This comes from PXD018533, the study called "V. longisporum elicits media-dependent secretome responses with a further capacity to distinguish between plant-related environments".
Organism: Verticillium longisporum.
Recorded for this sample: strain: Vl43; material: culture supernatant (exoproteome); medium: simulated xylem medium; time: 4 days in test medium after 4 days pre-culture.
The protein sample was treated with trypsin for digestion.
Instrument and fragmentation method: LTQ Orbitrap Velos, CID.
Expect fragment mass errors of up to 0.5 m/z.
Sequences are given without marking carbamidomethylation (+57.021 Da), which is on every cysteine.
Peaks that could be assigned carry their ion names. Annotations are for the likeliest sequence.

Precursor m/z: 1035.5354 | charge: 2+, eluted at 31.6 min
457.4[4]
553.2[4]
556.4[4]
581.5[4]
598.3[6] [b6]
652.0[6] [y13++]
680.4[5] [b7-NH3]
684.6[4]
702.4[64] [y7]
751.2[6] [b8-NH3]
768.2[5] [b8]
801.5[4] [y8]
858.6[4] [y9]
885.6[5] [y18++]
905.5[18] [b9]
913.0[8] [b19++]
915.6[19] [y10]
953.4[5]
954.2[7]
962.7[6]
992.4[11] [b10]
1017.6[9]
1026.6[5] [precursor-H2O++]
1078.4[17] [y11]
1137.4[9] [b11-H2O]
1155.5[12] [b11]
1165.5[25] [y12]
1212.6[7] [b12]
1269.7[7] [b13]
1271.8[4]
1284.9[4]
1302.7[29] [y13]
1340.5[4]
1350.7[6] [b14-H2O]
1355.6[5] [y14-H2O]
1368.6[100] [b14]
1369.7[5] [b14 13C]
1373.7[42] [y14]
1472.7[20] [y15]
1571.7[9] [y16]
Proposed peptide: GNEVVVVAHSYGGVPSSNAVK (secure, 99%)
Calculated monoisotopic mass: 2069.0542 Da; Error: +1.0 ppm; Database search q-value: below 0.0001; Precursor neutral mass: 2069.056 Da; Stretches of unproven order: G1-E3, P15-A19, V20-K21